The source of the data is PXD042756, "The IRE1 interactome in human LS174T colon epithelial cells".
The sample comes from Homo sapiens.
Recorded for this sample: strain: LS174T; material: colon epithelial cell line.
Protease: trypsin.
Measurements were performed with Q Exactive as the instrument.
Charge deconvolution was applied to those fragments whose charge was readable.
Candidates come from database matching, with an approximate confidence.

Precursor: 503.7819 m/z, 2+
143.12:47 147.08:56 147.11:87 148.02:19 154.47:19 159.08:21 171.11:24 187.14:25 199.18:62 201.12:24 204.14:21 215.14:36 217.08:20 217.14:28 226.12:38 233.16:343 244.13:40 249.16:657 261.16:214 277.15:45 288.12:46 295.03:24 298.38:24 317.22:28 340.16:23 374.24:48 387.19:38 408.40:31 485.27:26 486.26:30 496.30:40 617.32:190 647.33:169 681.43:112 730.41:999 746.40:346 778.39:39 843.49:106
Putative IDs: {"YILDQGGLK": 0.99}
Chemical formula: C46H75N11O14
Error: -0.2 ppm
Intensity explained: 54%
Bonds covered: 6 of 8
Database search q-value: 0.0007
Source protein: Villin-1 (VIL1, P09327)
Protein positions: 286-294
Organism: Homo sapiens
Observed mass: 1005.549 Da
Specificity: one end was not made by the enzyme
Peak labels: y1+ at 147.11; y3+ at 317.22; y4+ at 374.24; y6+ at 617.32; y7+ at 730.41; y8+ at 843.49; b2+ at 277.15; y5-NH3+ at 485.27; a2+ at 249.16; internal GL-CO at 143.12; internal GL at 171.11